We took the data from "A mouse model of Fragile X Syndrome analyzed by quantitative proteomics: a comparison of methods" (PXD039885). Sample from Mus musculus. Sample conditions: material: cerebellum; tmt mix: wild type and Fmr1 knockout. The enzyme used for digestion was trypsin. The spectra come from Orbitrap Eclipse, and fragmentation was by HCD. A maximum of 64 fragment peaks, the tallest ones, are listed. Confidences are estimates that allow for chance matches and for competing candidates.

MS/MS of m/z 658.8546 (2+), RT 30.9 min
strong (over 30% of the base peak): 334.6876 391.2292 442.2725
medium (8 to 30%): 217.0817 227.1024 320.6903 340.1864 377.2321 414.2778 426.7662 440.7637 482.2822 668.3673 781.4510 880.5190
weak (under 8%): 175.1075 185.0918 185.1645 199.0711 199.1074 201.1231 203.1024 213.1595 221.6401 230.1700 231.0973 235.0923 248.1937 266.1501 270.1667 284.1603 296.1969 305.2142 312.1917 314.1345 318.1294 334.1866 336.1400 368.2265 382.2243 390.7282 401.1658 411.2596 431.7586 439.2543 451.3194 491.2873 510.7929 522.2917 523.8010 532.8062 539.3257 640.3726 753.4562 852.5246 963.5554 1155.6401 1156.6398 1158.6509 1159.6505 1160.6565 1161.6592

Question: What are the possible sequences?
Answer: [TMTpro]-HPELVTTES (firm)

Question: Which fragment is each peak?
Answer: 175.1075 [int(TT-CO)], 185.0918 [int(TT-H2O)], 185.1645 [int(LV-CO)], 199.1074 [int(PE-CO)], 201.1231 [int(VT)], 203.1024 [int(TT)], 213.1595 [int(LV)], 217.0817 [y2-H2O], 227.1024 [int(PE)], 231.0973 [int(TE)], 235.0923 [y2], 305.2142 [intact tag], 318.1294 [y3-H2O], 336.1400 [y3], 340.1864 [int(PEL)], 382.2243 [b4-H2O++], 391.2292 [b4++], 414.2778 [a1], 431.7586 [b5-H2O++], 439.2543 [int(PELV)], 440.7637 [b5++], 442.2725 [b1], 482.2822 [b6-H2O++], 491.2873 [b6++], 532.8062 [b7-H2O++], 539.3257 [b2], 640.3726 [a3], 668.3673 [b3], 753.4562 [a4], 781.4510 [b4], 852.5246 [a5], 880.5190 [b5], 963.5554 [b6-H2O]

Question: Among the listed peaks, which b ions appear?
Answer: b1, b2, b3, b4, b5 and b6.

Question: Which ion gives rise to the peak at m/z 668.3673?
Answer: The ion observed at m/z 668.3673 is b3. It represents the first 3 residues (HPE), charge 1+.